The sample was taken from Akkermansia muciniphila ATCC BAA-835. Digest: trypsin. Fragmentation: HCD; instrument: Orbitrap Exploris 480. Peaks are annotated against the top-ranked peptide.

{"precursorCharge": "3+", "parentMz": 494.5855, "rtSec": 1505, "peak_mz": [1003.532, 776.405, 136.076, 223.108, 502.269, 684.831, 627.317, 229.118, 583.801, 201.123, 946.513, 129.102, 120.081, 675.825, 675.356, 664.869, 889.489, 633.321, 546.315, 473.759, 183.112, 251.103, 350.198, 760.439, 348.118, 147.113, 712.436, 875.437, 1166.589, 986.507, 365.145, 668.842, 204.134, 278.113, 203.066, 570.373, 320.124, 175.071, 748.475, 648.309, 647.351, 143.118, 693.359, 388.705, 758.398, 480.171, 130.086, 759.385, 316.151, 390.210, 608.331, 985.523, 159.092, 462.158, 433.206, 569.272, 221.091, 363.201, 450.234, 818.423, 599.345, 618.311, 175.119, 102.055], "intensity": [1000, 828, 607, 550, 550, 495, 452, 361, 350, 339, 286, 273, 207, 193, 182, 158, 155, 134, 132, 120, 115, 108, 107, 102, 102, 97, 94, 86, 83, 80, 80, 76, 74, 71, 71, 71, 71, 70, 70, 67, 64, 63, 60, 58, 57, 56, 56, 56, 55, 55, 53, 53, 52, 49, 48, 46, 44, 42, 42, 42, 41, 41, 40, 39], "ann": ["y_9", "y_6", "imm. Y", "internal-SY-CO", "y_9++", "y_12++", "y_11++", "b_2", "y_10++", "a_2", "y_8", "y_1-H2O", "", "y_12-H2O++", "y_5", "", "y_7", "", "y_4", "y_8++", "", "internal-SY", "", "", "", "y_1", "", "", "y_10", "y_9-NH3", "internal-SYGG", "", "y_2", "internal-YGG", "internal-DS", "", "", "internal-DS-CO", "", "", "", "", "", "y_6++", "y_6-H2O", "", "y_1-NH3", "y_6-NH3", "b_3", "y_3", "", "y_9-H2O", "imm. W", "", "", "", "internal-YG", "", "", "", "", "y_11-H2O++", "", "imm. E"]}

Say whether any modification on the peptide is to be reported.
No.

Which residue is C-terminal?
K, lysine.

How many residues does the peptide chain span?
13 residues in total.

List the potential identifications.
  IDSYGGITERWGK, 0.99